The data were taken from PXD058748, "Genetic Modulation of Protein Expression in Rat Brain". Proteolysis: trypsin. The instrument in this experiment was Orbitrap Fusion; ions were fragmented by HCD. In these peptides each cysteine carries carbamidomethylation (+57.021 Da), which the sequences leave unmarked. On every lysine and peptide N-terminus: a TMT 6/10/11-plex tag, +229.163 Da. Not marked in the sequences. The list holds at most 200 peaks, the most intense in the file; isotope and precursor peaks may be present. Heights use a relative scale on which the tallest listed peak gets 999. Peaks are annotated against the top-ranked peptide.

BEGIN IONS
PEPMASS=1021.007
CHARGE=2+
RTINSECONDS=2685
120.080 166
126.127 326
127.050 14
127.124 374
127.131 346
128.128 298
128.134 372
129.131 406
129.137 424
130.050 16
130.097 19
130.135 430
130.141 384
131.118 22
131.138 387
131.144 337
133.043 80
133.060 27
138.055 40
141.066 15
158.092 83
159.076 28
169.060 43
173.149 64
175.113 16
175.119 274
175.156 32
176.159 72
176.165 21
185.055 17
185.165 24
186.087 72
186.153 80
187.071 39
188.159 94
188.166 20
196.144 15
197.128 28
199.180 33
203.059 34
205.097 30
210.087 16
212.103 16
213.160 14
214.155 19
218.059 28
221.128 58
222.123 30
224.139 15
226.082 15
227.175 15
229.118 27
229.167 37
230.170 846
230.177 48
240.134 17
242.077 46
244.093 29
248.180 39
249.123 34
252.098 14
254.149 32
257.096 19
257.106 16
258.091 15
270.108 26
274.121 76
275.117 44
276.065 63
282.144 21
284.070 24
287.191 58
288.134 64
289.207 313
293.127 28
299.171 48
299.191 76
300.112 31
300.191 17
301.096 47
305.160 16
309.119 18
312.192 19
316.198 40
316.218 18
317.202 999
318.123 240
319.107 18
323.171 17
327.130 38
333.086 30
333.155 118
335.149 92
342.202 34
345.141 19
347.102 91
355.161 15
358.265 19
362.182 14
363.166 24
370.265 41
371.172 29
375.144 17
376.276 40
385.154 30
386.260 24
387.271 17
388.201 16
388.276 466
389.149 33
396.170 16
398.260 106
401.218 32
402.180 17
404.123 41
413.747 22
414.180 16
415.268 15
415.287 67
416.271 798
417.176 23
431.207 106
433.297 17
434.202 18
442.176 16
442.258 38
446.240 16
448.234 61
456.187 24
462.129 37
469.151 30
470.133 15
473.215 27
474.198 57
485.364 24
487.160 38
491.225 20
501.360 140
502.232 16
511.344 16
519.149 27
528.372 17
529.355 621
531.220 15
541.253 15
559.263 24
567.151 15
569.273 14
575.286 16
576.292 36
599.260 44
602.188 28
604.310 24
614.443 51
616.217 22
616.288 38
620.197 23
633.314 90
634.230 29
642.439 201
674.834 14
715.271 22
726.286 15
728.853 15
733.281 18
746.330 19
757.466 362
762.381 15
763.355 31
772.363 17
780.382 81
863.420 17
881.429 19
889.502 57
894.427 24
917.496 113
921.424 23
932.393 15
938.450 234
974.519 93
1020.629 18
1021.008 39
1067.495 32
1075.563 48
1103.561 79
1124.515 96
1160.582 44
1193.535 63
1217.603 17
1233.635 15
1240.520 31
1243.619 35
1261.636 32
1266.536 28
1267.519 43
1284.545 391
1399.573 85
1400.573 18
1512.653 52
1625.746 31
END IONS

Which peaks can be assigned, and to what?
b1 317.20, whole tag 230.17, b2 416.27, b3 529.36, a2 388.28, tag reporter 130.14, tag reporter 129.14, tag reporter 129.13, y11 1284.55, tag reporter 131.14, tag reporter 130.14, tag reporter 127.12, tag reporter 128.13, b5 757.47, tag reporter 127.13, tag reporter 131.14, tag reporter 126.13, a1 289.21, tag reporter 128.13, y1 175.12, y2-17 318.12, y8 938.45, b4 642.44, Imm-F 120.08, a3 501.36, internal-FGQ 333.16, b6 917.50, y3-17 431.21, b2-18 398.26, y10 1124.52, b7 974.52, y2 335.15, internal-CGE 347.10, y5 633.31, y12 1399.57, y1-17 158.09, y6 780.38, Imm-C(cam) 133.04, b8 1103.56, internal-LC 274.12, internal-GQ 186.09, internal-DC 276.07, y3 448.23, internal-TF-28 221.13, a6 889.50, y13 1512.65, a4 614.44, internal-GQL 299.17, a8 1075.56, b9 1160.58, internal-GE-18 169.06, y11-17 1267.52, internal-CGEG 404.12, internal-GE 187.07, prec^2+ 1021.01, y5-17 616.29, internal-DCGE 462.13, y4 576.29, b10-18 1243.62, internal-LLD 342.20, internal-TF 249.12, internal-LL-28 199.18, internal-LDC 389.15, b10 1261.64, y9 1067.50, y14 1625.75, y6-17 763.36, internal-DCG 333.09, internal-FG 205.10, internal-GEG 244.09, y11-18 1266.54, internal-CG 218.06, internal-GT 159.08, internal-LD 229.12, internal-VL-28 185.17, y4-17 559.26, internal-GTFG 363.17, y8-17 921.42, y7 881.43, internal-GEGT 345.14, y12 iso1 1400.57, internal-TFGQ 434.20, internal-QLC 402.18, y7-18 863.42, internal-FGQL 446.24, b3-18 511.34, internal-LLDC 502.23, internal-GT-18 141.07, internal-LL 227.18, a10 1233.64, internal-GEG-18 226.08, internal-VL 213.16

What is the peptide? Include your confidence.
SVLLDCGEGTFGQLCR - 99%

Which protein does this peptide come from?
Zinc phosphodiesterase ELAC protein 2 (Elac2, Q8CGS5), residues 510 to 525.

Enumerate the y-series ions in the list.
y1, y2, y3, y4, y5, y6, y7, y8, y9, y10, y11, y12, y13 and y14.

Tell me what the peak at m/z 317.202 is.
The peak at m/z 317.202 is b1: the first residue (S), charge 1+.